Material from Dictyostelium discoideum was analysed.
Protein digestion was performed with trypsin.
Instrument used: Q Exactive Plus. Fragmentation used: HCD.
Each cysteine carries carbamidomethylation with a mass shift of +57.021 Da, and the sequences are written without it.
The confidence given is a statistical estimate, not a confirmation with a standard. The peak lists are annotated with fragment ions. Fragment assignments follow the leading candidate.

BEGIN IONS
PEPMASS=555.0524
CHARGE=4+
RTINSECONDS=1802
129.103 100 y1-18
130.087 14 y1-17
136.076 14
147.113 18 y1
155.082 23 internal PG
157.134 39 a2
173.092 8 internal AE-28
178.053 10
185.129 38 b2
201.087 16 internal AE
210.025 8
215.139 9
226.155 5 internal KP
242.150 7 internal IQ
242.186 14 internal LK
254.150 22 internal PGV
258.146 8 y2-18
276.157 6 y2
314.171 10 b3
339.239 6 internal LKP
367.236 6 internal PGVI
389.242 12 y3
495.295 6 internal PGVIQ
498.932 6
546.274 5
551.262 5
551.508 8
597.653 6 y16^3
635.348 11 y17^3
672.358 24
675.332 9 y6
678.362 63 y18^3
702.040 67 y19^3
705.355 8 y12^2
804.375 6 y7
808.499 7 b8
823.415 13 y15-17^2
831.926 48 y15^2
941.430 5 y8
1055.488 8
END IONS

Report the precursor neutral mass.
The neutral mass is 2216.180 Da, from (m/z − 1.00728) × 4.

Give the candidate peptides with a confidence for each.
IAELKPGVIQINHENGDLEK
Match confidence: 0.99

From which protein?
ATP synthase F(1) complex subunit delta, mitochondrial (atp5f1d, Q55F42), residues 76 to 95.